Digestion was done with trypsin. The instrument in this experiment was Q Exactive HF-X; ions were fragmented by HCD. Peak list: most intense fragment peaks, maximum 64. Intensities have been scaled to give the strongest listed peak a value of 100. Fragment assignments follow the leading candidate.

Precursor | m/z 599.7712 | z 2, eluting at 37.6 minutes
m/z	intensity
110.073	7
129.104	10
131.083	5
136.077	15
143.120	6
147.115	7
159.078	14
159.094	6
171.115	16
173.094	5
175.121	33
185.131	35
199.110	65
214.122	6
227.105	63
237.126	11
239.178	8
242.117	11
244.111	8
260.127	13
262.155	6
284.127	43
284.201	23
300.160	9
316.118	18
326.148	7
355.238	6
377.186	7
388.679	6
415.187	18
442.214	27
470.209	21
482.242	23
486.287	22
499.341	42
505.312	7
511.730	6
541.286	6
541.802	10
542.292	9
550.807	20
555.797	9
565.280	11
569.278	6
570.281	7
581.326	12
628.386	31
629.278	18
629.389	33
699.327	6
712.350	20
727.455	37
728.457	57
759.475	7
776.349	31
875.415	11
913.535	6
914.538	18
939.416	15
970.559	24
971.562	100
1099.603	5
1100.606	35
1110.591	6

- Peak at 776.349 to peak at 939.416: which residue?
  The separation is 163.067, consistent with tyrosine (Y) at residue mass 163.063.

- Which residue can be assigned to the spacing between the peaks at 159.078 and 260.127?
  For a gap of 101.049, the match is threonine (T), with residue mass 101.048.

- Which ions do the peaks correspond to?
  175.121: y(1) +R; 262.155: y(2) +S; 482.242: y(4) +GY; 629.278: y(5) +M[Oxidation]; 776.349: y(6) +F; 388.679: y(6)++; 939.416: y(7) +Y; 470.209: y(7)++; 159.078: b(2) +TG; 260.127: b(3) +T; 565.280: y(5)-CH4SO; 712.350: y(6)-CH4SO; 875.415: y(7)-CH4SO; 511.730: y(8)-H2O++; 242.117: b(3)-H2O; 131.083: a(2); 136.077: imm Y

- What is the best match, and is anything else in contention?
  TGTYFM[Oxidation]GYSR
Estimated probability: 0.99
Other possibilities: none close

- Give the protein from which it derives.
  Dyp-type peroxidase (KII88_06420, A0AB35G0G0, Leuconostoc gelidum), residues 260 to 269 (not unique: other genes encoding it, 1).